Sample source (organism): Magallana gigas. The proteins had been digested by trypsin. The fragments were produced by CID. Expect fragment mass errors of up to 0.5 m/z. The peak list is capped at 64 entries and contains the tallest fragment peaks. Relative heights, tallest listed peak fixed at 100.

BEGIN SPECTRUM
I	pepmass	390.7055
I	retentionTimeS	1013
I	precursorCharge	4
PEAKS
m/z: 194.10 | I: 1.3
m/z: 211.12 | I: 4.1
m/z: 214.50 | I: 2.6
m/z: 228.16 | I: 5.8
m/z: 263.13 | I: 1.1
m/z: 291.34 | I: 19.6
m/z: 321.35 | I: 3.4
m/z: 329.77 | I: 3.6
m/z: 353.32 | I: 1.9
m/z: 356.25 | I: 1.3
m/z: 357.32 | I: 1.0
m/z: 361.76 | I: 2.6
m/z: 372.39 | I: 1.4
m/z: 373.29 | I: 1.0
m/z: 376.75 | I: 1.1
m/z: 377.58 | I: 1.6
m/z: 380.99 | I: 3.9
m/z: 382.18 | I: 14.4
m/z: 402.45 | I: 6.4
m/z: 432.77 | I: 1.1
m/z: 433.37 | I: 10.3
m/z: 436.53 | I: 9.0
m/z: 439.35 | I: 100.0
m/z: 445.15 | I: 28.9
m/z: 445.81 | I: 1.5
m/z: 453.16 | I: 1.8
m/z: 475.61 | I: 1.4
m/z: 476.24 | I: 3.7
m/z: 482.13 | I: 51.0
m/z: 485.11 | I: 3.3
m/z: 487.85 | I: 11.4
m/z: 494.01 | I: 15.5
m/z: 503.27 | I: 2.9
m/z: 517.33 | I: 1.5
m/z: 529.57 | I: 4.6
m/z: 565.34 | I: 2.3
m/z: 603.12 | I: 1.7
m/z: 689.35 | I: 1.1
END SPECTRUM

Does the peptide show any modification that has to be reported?
No reportable modification.

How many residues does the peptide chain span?
It contains 13 residues.

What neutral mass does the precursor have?
M = (m/z − 1.00728) × 4 = 1558.793 Da.

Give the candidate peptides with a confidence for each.
- VQQFADTEGRRPR	0.99

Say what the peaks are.
y5(2+) (321.35), y7(2+) (436.53), y7(3+) (291.34), y8(2+) (494.01), y8(3+) (329.77), y9(2+) (529.57), y10(3+) (402.45), y11(3+) (445.15), y12(3+) (487.85), b2 (228.16), b4 (503.27), b2-NH3 (211.12)

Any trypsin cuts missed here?
1, on the C-terminal side of R10.